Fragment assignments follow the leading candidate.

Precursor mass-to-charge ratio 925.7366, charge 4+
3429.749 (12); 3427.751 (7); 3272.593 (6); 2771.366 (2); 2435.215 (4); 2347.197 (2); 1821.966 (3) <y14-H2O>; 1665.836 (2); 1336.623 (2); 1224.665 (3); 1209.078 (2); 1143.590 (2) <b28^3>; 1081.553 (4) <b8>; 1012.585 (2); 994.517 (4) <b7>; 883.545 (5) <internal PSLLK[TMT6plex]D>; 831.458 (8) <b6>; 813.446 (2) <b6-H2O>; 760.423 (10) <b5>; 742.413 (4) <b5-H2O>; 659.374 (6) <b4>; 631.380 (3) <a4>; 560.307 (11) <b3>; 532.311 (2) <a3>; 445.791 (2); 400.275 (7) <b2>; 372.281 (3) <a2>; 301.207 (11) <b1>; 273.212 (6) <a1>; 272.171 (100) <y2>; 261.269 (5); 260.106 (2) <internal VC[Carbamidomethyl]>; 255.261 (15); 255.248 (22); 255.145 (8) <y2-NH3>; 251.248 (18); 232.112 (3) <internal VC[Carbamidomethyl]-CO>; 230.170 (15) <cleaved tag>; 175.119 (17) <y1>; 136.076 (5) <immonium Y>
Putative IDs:
1. [TMT6plex]-AVC[Carbamidomethyl]VTAYSPLGSGDRPWASPDEPSLLK[TMT6plex]DPR (high)
Monoisotopic mass: 3698.9132 Da; Precursor mass error: +1.1 ppm; Explained intensity: 69%; Backbone bonds with an ion: 10 of 29; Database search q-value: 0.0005; Organism: Cyprinodon variegatus; Measured neutral mass: 3698.917 Da; Order not fixed by the main ion series: P9-D28

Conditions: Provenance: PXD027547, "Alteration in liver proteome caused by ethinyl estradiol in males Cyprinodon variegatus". The origin of the sample is Cyprinodon variegatus. Digestion: trypsin. Instrument used: LTQ Orbitrap Elite.